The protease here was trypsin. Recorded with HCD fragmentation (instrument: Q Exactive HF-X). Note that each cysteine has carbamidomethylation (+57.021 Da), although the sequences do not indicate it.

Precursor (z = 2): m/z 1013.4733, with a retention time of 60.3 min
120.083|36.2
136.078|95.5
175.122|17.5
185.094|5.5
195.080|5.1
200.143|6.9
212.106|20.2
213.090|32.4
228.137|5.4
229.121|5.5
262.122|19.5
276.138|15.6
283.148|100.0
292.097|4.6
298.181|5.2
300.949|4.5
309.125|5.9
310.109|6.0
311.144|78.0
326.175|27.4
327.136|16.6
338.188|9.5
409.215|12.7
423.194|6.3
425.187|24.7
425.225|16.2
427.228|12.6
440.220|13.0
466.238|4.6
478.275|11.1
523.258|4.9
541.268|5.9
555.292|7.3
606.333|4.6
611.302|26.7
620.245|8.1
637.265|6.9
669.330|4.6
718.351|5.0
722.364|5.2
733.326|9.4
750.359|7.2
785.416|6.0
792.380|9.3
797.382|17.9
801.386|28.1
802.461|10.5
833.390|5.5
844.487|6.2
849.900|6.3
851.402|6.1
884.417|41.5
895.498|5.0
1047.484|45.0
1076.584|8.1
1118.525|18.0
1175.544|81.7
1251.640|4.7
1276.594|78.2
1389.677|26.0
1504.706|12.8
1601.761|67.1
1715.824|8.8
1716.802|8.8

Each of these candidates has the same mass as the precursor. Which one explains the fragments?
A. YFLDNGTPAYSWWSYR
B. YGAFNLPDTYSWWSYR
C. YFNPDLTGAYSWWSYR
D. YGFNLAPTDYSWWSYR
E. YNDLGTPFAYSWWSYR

The answer is C.

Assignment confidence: 0.99
Explained peaks: 283.148 a2; 136.078 imm(Y); 1175.544 y9; 1276.594 y10; 311.144 b2; 1601.761 y13; 1047.484 y7; 884.417 y6; 120.083 imm(F); 213.090 internal PD; 801.386 y13²⁺; 326.175 internal PDL; 611.302 y4; 1389.677 y11; 425.187 b3; 212.106 internal NP; 262.122 internal FN; 1118.525 y8; 797.382 y5; 175.122 y1; 327.136 internal NPD; 425.225 y3; 440.220 internal NPDL; 1504.706 y12; 427.228 internal PDLT; 338.188 y2; 733.326 b6-NH3; 792.380 y13-H2O²⁺; 620.245 b5-NH3; 750.359 b6; 637.265 b5; 849.900 y14-NH3²⁺; 851.402 b7; 229.121 internal DL; 185.094 internal PD-CO; 833.390 b7-H2O; 722.364 a6